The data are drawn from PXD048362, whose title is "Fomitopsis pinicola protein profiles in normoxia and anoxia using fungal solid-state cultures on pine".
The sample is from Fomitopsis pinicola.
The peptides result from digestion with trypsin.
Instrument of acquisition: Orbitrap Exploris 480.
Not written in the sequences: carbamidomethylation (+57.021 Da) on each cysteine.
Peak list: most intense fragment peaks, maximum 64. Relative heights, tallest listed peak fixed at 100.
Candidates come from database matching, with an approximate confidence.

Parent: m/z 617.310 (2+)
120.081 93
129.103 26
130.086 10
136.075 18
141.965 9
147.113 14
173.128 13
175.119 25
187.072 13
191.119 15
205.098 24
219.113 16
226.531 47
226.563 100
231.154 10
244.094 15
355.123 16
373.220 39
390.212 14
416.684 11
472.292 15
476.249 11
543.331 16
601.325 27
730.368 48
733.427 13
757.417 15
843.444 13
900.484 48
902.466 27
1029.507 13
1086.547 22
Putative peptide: FGEGLEEVPTR (prob. 0.99)
Modifications: none; Theoretical neutral mass: 1232.6037 Da; Intensity explained: 50%; Order taken from the database: P9-T10
Ions assigned:
- 120.081: immonium F
- 175.119: y1
- 187.072: internal-GE
- 205.098: b2
- 244.094: internal-GEG
- 373.220: y3
- 472.292: y4
- 601.325: y5
- 730.368: y6
- 843.444: y7
- 900.484: y8
- 1029.507: y9
- 1086.547: y10